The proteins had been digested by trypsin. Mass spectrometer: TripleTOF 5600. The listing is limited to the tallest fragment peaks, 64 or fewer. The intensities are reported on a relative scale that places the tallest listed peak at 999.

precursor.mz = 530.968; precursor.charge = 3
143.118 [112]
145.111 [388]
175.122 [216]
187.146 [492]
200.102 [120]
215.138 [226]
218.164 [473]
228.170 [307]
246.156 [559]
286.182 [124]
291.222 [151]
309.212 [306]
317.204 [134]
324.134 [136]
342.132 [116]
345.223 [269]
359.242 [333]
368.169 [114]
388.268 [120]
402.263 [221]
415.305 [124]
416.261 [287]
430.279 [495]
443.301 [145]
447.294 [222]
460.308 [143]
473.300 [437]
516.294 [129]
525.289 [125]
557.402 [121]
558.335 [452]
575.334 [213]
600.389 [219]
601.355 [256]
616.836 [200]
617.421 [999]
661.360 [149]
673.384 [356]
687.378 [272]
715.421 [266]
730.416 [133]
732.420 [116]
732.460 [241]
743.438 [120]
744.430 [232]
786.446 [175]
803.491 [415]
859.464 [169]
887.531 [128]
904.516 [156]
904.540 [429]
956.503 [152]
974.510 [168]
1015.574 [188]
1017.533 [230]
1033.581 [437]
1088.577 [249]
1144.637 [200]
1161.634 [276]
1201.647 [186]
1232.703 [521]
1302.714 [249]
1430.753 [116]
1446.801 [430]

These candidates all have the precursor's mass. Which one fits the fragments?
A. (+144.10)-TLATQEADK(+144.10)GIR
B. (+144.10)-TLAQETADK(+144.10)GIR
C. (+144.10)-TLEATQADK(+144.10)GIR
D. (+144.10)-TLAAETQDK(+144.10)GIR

B - (+144.10)-TLAQETADK(+144.10)GIR.

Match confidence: 0.99
Peak assignments: 145.111 = tag ion; 175.122 = y1+; 200.102 = internal AQ; 218.164 = a1+; 246.156 = b1+; 309.212 = y4++; 345.223 = y3+; 359.242 = b2+; 430.279 = b3+; 516.294 = internal ADK(+144.10)G; 525.289 = precursor-NH3+++; 558.335 = b4+; 600.389 = y4-NH3+; 616.836 = y10++; 617.421 = y4+; 673.384 = y11++; 687.378 = b5+; 715.421 = y5-NH3+; 732.460 = y5+; 786.446 = y6-NH3+; 803.491 = y6+; 859.464 = b7+; 904.540 = y7+; 974.510 = b8+; 1015.574 = y8-H2O+; 1033.581 = y8+; 1161.634 = y9+